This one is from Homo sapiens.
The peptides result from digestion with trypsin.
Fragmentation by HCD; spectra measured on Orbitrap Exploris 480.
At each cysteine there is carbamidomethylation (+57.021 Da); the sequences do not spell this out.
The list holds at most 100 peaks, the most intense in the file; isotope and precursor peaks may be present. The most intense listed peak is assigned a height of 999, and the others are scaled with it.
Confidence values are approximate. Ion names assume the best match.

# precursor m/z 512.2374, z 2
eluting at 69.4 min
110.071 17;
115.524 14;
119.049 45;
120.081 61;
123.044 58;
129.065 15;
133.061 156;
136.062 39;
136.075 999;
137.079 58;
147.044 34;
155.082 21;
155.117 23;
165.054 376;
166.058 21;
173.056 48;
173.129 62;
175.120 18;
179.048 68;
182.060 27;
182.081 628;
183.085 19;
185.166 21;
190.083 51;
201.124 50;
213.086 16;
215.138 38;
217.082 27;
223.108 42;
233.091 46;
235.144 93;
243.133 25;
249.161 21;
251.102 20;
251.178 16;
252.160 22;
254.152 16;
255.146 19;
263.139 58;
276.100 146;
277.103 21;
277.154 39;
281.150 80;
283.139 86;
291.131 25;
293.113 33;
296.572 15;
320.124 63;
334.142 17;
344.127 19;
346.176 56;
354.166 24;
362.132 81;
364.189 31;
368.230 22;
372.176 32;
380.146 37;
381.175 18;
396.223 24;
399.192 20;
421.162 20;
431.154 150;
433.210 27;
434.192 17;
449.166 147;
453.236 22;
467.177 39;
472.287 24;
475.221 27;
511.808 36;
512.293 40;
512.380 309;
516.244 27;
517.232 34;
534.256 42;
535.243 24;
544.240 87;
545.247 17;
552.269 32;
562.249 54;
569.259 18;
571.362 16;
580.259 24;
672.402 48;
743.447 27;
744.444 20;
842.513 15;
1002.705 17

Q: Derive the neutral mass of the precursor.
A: The value is 1022.460 Da, the product of (m/z − 1.00728) and 2.

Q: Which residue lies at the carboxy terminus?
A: Tyrosine, written Y.

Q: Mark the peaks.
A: 182.081 -> y1, 281.150 -> y2, 217.082 -> b2, 380.146 -> b3, 467.177 -> b4, 580.259 -> b5, 263.139 -> y2-18, 362.132 -> b3-18, 449.166 -> b4-18, 562.249 -> b5-18, 552.269 -> a5, 173.129 -> int(SI-28), 201.124 -> int(SI), 223.108 -> int(SY-28), 233.091 -> int(SY-18), 249.161 -> int(IY-28), 251.102 -> int(SY), 277.154 -> int(IY), 346.176 -> int(YSI-18), 364.189 -> int(YSI), 136.075 -> imm. Y, 137.079 -> imm. Y+i, 183.085 -> y1+i

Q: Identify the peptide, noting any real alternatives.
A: ESYSIYVY
Estimated probability: 0.99

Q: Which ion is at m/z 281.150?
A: m/z 281.150 = y2; the last 2 residues (VY), charge 1+.

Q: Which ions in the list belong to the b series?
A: b2, b3, b4 and b5.

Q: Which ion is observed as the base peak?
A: Identity of m/z 136.075: imm. Y - the immonium ion of tyrosine.

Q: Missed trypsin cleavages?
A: No.